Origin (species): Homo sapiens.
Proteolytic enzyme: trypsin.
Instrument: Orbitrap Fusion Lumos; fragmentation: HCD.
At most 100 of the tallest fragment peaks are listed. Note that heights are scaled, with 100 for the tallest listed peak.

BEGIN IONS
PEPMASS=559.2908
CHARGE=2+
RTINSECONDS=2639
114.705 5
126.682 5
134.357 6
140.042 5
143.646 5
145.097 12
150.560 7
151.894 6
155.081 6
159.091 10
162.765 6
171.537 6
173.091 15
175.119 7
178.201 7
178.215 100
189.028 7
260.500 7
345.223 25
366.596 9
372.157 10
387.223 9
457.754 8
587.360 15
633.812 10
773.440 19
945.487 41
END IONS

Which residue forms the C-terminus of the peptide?
Residue: arginine (R).

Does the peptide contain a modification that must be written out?
Yes (a diglycine remnant of ubiquitin on K6).

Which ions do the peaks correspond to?
175.119,y1
345.223,y3
587.360,y4
773.440,y5
387.223,y5++
945.487,y7
173.091,b2
155.081,b2-H2O
145.097,a2
159.091,imm. W

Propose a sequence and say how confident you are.
ATGDWK[GG]GLR (0.99)

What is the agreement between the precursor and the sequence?
Calculated m/z: 559.2911; error: -0.5 ppm.